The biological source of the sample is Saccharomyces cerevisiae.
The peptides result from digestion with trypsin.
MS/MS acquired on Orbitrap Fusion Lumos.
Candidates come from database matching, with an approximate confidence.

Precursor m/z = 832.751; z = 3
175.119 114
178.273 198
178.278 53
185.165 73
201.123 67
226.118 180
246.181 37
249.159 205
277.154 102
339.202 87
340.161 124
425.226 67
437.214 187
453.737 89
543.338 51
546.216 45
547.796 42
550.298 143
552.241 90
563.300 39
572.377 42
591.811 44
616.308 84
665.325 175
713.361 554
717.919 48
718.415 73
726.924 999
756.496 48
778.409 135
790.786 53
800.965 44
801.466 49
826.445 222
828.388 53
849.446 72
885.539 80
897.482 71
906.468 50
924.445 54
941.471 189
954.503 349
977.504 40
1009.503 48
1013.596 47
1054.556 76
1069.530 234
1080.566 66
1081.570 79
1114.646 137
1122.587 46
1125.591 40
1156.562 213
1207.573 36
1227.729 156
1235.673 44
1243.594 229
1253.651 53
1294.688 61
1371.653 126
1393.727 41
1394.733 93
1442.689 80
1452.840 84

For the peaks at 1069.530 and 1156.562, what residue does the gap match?
Delta = 87.032; match: serine (S) (residue mass 87.032).

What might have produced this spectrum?
YLPQNPDIIAGASSDGAIYIFDR (confidence 99%)

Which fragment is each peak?
- 175.119: y1
- 226.118: internal PQ
- 249.159: a2
- 277.154: b2
- 339.202: internal LPQ
- 340.161: internal PQN
- 437.214: y3
- 550.298: y4
- 552.241: internal PQNPD
- 616.308: b5
- 665.325: internal PQNPDI
- 713.361: b6
- 826.445: y6
- 828.388: b7
- 897.482: y7
- 924.445: b8-NH3
- 941.471: b8
- 954.503: y8
- 1054.556: b9
- 1069.530: y9
- 1125.591: b10
- 1156.562: y10
- 1243.594: y11
- 1253.651: b12
- 1371.653: y13
- 1442.689: y14

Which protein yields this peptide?
Histone-binding protein MSI1 (MSI1, P13712), residues 137 to 159.

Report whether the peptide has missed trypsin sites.
It has none.

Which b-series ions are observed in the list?
b2, b5, b6, b7, b8, b9, b10 and b12.